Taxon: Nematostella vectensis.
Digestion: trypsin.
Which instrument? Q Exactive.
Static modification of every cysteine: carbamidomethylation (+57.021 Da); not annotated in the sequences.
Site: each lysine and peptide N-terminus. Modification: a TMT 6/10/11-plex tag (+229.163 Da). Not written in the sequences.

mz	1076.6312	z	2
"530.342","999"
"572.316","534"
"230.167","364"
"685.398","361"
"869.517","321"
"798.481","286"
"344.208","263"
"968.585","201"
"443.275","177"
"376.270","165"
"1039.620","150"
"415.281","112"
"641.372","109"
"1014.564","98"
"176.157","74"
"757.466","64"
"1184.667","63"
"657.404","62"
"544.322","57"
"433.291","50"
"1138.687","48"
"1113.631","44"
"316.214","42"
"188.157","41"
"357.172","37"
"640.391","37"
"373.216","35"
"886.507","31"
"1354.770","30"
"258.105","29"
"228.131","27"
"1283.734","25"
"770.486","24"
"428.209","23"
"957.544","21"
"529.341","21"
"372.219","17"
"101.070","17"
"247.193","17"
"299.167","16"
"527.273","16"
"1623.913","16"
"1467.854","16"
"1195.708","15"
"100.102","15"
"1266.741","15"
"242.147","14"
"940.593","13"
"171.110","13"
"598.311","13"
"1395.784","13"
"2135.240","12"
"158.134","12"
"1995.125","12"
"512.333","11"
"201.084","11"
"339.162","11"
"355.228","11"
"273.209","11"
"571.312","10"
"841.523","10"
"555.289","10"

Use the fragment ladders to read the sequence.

Precursor m/z 1076.6312, charge 2+, neutral mass 2151.248 Da.

y ions, from the C-terminus, starting at water plus a proton (19.018):
y1 376.270: +357.252 = K(+229.16)
y2 433.291: +57.021 = G
y3 530.342: +97.051 = P
y5 757.466: +227.124 = a gap, perhaps A + R, or L/I + N, or Q + V
y6 886.507: +129.041 = E
y7 957.544: +71.037 = A
y8 1014.564: +57.020 = G
y9 1113.631: +99.067 = V
y10 1184.667: +71.036 = A
y11 1283.734: +99.067 = V
y12 1354.770: +71.036 = A
y13 1467.854: +113.084 = L/I
Last y ion to MH+: 684.40 = a gap, not read here

b series, read from the N-terminus, beginning at a proton (1.007):
b1 344.208: +343.201 = N with the terminal +229.16
b2 443.275: +99.067 = V
b3 572.316: +129.041 = E
b4 685.398: +113.082 = L/I
b5 798.481: +113.083 = L/I
b6 869.517: +71.036 = A
b7 968.585: +99.068 = V
b8 1039.620: +71.035 = A
b9 1138.687: +99.067 = V
b10 1195.708: +57.021 = G
b11 1266.741: +71.033 = A
b12 1395.784: +129.043 = E

So far the sequence reads NVELLAVAVGAE<227.124>PGK, with masses in place of the unread parts. Any L could be I.

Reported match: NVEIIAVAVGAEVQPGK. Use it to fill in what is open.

227.124 = VQ (calculated 227.127)
Total: 2151.267 Da calculated, 2151.248 Da from the precursor.

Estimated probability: 99%
Assigned peaks: 101.070 [immonium Q]; 171.110 [int. AV]; 201.084 [int. AE]; 228.131 [int. VQ]; 230.167 [tag ion]; 242.147 [int. AVA]; 258.105 [int. GAE]; 299.167 [int. AVGA]; 316.214 [a1]; 339.162 [int. EVQ-H2O]; 344.208 [b1]; 355.228 [int. IAVA]; 357.172 [int. EVQ]; 376.270 [y1]; 415.281 [a2]; 428.209 [int. AEVQ]; 433.291 [y2]; 443.275 [b2]; 512.333 [y3-H2O]; 530.342 [y3]; 544.322 [a3]; 555.289 [b3-NH3]; 572.316 [b3]; 640.391 [y4-H2O]; 641.372 [y4-NH3]; 657.404 [a4]; 685.398 [b4]; 757.466 [y5]; 770.486 [a5]; 798.481 [b5]; 841.523 [a6]; 869.517 [b6]; 886.507 [y6]; 940.593 [a7]; 957.544 [y7]; 968.585 [b7]; 1014.564 [y8]; 1039.620 [b8]; 1113.631 [y9]; 1138.687 [b9]; 1184.667 [y10]; 1195.708 [b10]; 1266.741 [b11]; 1283.734 [y11]; 1354.770 [y12]; 1395.784 [b12]; 1467.854 [y13]